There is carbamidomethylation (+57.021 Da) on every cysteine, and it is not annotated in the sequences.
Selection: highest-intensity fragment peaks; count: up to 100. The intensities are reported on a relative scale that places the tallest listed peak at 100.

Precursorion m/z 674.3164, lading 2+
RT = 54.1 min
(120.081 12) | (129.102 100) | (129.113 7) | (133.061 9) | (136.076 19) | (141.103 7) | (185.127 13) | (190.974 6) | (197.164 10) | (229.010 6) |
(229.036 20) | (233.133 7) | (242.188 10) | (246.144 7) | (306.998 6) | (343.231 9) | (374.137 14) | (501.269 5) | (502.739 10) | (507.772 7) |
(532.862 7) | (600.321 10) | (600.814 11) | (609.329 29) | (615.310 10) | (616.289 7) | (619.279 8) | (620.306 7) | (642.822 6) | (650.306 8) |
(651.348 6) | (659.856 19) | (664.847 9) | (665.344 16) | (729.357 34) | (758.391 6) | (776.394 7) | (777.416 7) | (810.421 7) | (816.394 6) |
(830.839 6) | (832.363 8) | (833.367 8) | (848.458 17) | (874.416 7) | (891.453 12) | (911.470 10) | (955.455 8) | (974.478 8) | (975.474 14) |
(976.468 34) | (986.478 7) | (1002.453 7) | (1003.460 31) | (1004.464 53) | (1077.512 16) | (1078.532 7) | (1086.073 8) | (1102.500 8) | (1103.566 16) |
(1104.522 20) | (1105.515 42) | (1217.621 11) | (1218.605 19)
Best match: KPM[Oxidation]EINPEM[Oxidation]LN (very likely, 90%)
Modifications: oxidation on M3 and oxidation on M9 | Molecular formula: C56H94N14O20S2 | Calculated mass: 1346.6210 Da | Precursor error: -2.1 ppm | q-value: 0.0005 | Measured neutral mass: 1346.618 Da | Residues whose order the peaks leave open: K1-I5, P7-E8
Marked peaks: {"133.06": "y1", "246.14": "y2", "615.31": "b5", "619.28": "y5", "729.36": "b6", "891.45": "b8-CH4SO", "955.46": "b8", "1102.50": "b9"}

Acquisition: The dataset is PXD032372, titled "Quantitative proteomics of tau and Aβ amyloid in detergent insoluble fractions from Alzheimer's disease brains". Taxonomy: Homo sapiens. The sample: material: frontal cortex; clinical group: Alzheimer's disease. Proteins were proteolysed with Lys-N. How were the spectra acquired? On Orbitrap Eclipse, using HCD.